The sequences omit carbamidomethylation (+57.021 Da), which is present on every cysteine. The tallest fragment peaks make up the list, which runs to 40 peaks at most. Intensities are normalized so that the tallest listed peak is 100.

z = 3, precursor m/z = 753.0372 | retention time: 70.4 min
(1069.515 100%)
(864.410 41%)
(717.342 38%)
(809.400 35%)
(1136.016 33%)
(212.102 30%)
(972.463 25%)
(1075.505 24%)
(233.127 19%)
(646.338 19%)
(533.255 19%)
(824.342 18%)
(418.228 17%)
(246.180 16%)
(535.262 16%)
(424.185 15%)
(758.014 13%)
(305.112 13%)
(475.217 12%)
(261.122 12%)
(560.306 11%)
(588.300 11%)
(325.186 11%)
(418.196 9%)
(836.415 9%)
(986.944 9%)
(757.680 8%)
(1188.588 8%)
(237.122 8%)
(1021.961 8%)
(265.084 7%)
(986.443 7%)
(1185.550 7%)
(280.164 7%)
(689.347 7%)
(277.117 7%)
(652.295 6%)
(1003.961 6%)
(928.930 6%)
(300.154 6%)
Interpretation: (+27.99)-FELGLEFPNLPYYIDGDVK - high
PTMs: formylation on the N-terminus; Formula: C108H153N21O32; Error: -4.1 ppm; Explained intensity: 80%; Species: Schistosoma japonicum; Residues the ladder does not order: F1-E2, P8-N9, G16-D17, V18-K19
What each peak is:
(1069.515 100%) <y(9)>
(864.410 41%) <b(7)>
(717.342 38%) <b(6)>
(809.400 35%) <y(7)>
(1136.016 33%) <n/a>
(212.102 30%) <internal PN>
(972.463 25%) <y(8)>
(1075.505 24%) <b(9)>
(233.127 19%) <internal PY-28>
(646.338 19%) <y(6)>
(533.255 19%) <y(5)>
(824.342 18%) <n/a>
(418.228 17%) <y(4)>
(246.180 16%) <y(2)>
(535.262 16%) <y(9)^2+>
(424.185 15%) <internal PYY>
(758.014 13%) <n/a>
(305.112 13%) <b(2)>
(475.217 12%) <b(4)>
(261.122 12%) <internal PY>
(560.306 11%) <a(5)>
(588.300 11%) <b(5)>
(325.186 11%) <internal PNL>
(418.196 9%) <b(3)>
(836.415 9%) <a(7)>
(986.944 9%) <n/a>
(757.680 8%) <n/a>
(1188.588 8%) <b(10)>
(237.122 8%) <n/a>
(1021.961 8%) <n/a>
(265.084 7%) <n/a>
(986.443 7%) <n/a>
(1185.550 7%) <n/a>
(280.164 7%) <n/a>
(689.347 7%) <a(6)>
(277.117 7%) <a(2)>
(652.295 6%) <internal PYYID>
(1003.961 6%) <n/a>
(928.930 6%) <n/a>
(300.154 6%) <internal ELG>

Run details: The sample analysed here came from Mus musculus. Sample details: material: neutrophils; treatment: fMLP; bait GST-Rac1-G15A; extract: GST-Rac1-G15A pull-down, high-pH reversed-phase fractions. The proteins were cleaved with trypsin. These are HCD spectra acquired on Orbitrap Fusion Lumos.